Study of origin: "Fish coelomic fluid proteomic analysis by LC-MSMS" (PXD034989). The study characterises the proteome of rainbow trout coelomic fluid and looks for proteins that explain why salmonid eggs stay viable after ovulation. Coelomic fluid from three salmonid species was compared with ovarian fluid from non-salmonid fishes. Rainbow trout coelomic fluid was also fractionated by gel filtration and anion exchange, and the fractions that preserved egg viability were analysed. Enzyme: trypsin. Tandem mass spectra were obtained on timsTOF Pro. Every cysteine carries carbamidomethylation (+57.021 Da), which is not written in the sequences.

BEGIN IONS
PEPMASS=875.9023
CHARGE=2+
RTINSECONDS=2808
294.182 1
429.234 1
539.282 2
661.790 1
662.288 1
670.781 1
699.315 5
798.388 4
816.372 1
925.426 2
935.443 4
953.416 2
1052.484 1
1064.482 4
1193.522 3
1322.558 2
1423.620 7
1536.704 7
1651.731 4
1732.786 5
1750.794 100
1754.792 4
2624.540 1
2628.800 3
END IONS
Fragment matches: y2 at 294.182 | y5 at 539.282 | y6 at 699.315 | y7 at 798.388 | y8 at 935.443 | y9 at 1064.482 | y10 at 1193.522 | y11 at 1322.558 | y11(2+) at 661.790 | y12 at 1423.620 | y13 at 1536.704 | y14 at 1651.731 | b4 at 429.234 | b7 at 816.372 | b8 at 953.416 | b9 at 1052.484 | a8 at 925.426 | p at 1750.794 | y11(2+) M+1 at 662.288
Call: VDLTEEEHVCSSAFK
Confidence: 99%
PTMs: only the fixed ones
Formula: C74H115N19O28S
Precursor mass error: +1.2 ppm
Bond coverage: 11 of 14
Neutral mass: 1749.790 Da
Order not fixed by the main ion series: S11-A13, F14-K15